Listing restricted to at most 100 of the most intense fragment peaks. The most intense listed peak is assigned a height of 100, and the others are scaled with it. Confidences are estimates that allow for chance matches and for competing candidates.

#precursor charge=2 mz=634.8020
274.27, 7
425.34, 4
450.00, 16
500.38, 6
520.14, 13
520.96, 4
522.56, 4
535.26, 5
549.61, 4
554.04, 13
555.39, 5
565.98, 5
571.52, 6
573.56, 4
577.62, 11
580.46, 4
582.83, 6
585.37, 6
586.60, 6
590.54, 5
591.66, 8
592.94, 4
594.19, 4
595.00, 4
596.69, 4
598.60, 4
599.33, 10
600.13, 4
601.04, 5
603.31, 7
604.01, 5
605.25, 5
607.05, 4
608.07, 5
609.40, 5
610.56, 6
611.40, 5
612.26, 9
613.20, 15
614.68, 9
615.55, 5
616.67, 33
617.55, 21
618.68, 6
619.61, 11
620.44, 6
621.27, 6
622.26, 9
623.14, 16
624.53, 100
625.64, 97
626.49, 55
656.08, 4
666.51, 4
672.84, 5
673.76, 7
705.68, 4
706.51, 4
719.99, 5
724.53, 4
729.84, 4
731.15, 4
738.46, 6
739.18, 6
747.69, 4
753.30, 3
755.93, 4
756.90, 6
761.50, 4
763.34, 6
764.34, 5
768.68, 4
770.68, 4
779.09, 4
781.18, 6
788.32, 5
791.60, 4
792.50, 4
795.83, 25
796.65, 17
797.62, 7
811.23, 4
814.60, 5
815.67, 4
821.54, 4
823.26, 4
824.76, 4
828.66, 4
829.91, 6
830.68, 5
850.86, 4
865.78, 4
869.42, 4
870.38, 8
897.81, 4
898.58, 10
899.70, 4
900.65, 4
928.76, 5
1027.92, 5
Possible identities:
1) QIEPDDAPMPR	likely, 80%
Fragment matches:
450.00 → y8++ or b4-H2O
500.38 → y4
898.58 → y8
899.70 → y8 iso1

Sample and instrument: Sample source (organism): Selaginella moellendorffii. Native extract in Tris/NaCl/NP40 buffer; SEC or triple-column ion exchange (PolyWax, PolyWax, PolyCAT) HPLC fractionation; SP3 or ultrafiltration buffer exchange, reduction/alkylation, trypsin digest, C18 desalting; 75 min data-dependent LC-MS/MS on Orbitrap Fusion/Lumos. Sample details: run type: fraction series; material: green tissue; extract: native protein extract, size exclusion chromatography; fraction: SEC fraction 20. Digestion of the proteins employed trypsin. MS instrument: Orbitrap Fusion Lumos. MS2 resolution: low (0.5 m/z tolerance).